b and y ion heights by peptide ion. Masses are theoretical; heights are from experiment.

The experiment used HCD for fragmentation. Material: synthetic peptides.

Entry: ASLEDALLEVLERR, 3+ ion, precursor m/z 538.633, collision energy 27
159.0764 30 b(2)
166.1137 2 y(2)++
175.1190 2 y(1)
272.1605 3 b(3)
331.2201 4 y(2)
336.7112 1 y(5)++
401.2031 3 b(4)
457.7745 5 y(7)++
514.3166 8 y(8)++
549.8351 17 y(9)++
607.3486 65 y(10)++
671.8699 100 y(11)++
728.4119 77 y(12)++
771.9279 29 y(13)++

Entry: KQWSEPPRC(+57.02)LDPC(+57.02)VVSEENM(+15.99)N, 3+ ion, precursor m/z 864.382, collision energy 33
133.0608 39 y(1)
222.1237 21 b(3)++
257.1608 33 b(2)
280.0962 100 y(2)
394.1391 40 y(3)
443.2401 25 b(3)
505.2643 6 b(8)++
523.1817 6 y(4)
530.2722 12 b(4)
585.2797 4 b(9)++
641.8217 6 b(10)++
659.3148 48 b(5)
699.3351 94 b(11)++
747.8616 11 b(12)++
756.3675 13 b(6)
827.8769 69 b(13)++
838.3247 4 y(7)
877.4111 66 b(14)++
926.9453 37 b(15)++
970.4613 11 b(16)++
1034.9825 8 b(17)++
1099.5039 8 b(18)++
1156.5254 5 b(19)++
1397.6631 25 b(11)

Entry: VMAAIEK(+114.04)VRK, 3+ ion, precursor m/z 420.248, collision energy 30
147.1128 4 y(1)
231.1162 12 b(2)
302.1533 2 b(3)
303.2139 8 y(2)
322.7137 3 y(4)++
387.2350 10 y(5)++
402.2823 13 y(3)
443.7771 42 y(6)++
479.2956 46 y(7)++
514.8142 100 y(8)++
580.3344 41 y(9)++
644.4202 24 y(4)
773.4628 59 y(5)
886.5469 24 y(6)
957.5840 15 y(7)
1028.6211 5 y(8)

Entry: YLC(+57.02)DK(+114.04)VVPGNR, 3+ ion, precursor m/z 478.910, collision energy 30
175.1190 3 y(1)
222.1217 16 y(4)++
271.6559 1 y(5)++
277.1547 7 b(2)
346.1833 7 y(3)
437.1853 3 b(3)
443.2361 100 y(4)
447.2129 2 b(6)++
542.3045 11 y(5)
552.2123 2 b(4)
641.3729 3 y(6)
794.3502 5 b(5)
893.4186 12 b(6)

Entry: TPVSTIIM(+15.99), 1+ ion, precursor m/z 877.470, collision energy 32
166.0532 47 y(1)
199.1077 25 b(2)
279.1373 100 y(2)
298.1761 61 b(3)
385.2082 71 b(4)
392.2214 16 y(3)
486.2558 75 b(5)
493.2690 12 y(4)
580.3011 10 y(5)
599.3399 75 b(6)
712.4240 16 b(7)

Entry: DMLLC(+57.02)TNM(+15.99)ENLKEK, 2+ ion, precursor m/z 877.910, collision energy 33
147.1128 6 y(1)
247.0747 100 b(2)
276.1554 6 y(2)
360.1588 65 b(3)
404.2504 13 y(3)
473.2428 10 b(4)
517.3344 5 y(4)
631.3774 7 y(5)
633.2735 6 b(5)
641.7919 12 y(10)++
698.3340 5 y(11)++
754.8760 4 y(12)++
760.4199 7 y(6)
907.4553 5 y(7)
1021.4983 7 y(8)
1122.5459 19 y(9)
1282.5767 34 y(10)
1395.6606 13 y(11)